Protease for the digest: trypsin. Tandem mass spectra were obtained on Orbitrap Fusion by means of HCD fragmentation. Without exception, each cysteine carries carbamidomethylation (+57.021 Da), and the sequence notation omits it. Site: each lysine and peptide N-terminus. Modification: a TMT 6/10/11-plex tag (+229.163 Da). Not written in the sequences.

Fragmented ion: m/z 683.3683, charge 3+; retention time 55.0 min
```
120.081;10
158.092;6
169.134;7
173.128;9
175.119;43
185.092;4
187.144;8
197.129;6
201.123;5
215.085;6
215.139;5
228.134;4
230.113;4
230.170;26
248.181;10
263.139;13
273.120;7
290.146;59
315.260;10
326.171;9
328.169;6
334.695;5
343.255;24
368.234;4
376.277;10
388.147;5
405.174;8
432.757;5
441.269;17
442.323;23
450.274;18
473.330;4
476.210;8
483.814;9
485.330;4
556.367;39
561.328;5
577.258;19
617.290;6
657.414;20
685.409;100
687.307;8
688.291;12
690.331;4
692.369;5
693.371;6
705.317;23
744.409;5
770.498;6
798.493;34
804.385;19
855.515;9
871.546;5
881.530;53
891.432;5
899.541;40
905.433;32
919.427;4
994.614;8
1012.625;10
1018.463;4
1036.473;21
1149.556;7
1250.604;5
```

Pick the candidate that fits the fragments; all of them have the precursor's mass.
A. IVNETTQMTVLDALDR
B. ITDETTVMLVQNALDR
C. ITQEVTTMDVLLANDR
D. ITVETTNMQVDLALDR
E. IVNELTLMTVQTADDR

Best fit: E

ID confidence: firm
Annotation: y_1-NH3 (158.09) | int(TV-CO) (173.13) | y_1 (175.12) | int(LT-CO) (187.14) | int(LT-H2O) (197.13) | int(TV) (201.12) | int(LT) (215.14) | int(VQ) (228.13) | int(QT) (230.11) | intact tag (230.17) | y_2-NH3 (273.12) | y_2 (290.15) | a_1 (315.26) | b_1 (343.26) | y_3-NH3 (388.15) | y_3 (405.17) | b_2 (442.32) | y_4 (476.21) | b_3 (556.37) | y_5 (577.26) | y_11-NH3²⁺ (617.29) | a_4 (657.41) | b_4 (685.41) | y_6-H2O (687.31) | y_6-NH3 (688.29) | y_6 (705.32) | a_5 (770.50) | b_5 (798.49) | y_7 (804.39) | a_6 (871.55) | b_6-H2O (881.53) | b_6 (899.54) | y_8 (905.43) | b_7-H2O (994.61) | b_7 (1012.63) | y_9-H2O (1018.46) | y_9 (1036.47) | y_10 (1149.56) | y_11 (1250.60)